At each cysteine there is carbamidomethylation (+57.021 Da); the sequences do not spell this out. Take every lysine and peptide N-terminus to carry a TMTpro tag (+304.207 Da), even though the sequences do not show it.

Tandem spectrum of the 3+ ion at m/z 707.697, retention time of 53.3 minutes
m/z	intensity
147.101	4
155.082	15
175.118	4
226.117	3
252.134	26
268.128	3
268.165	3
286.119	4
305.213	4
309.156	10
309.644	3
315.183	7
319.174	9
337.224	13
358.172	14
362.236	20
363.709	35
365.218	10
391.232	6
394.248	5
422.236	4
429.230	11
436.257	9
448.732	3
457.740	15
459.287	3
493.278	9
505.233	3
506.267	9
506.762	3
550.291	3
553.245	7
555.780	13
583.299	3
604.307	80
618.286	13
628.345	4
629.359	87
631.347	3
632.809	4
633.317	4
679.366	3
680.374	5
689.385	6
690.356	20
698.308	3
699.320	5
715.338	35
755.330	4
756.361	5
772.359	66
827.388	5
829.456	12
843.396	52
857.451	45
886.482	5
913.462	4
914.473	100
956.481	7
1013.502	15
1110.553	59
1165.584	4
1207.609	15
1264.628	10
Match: GPP[+15.9949]GPMGPPGLAGPP[+15.9949]GESGR
How sure: more likely than not
Alternatives: none
Peaks accounted for: 175.118 = y1; 319.174 = y3; 505.233 = y5; 618.286 = y6; 309.644 = y6²⁺; 715.338 = y7; 358.172 = y7²⁺; 772.359 = y8; 843.396 = y9; 956.481 = y10; 1013.502 = y11; 1110.553 = y12; 555.780 = y12²⁺; 1207.609 = y13; 604.307 = y13²⁺; 1264.628 = y14; 362.236 = b1; 459.287 = b2; 629.359 = b4; 857.451 = b6; 914.473 = b7; 698.308 = y7-NH3; 755.330 = y8-NH3; 829.456 = a6; 886.482 = a7; 155.082 = internal GP; 226.117 = internal AGP; 252.134 = internal GPP; 268.128 = internal PP[+15.9949]G; 268.165 = internal PGL; 286.119 = internal GPM; 309.156 = internal GPPG; 365.218 = internal PPGL; 436.257 = internal PPGLA; 493.278 = internal PPGLAG; 553.245 = internal PP[+15.9949]GPMG; 305.213 = tag ion

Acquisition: Species sampled: Homo sapiens. Proteins were cut into peptides with trypsin. Recorded with HCD fragmentation (instrument: Orbitrap Exploris 480).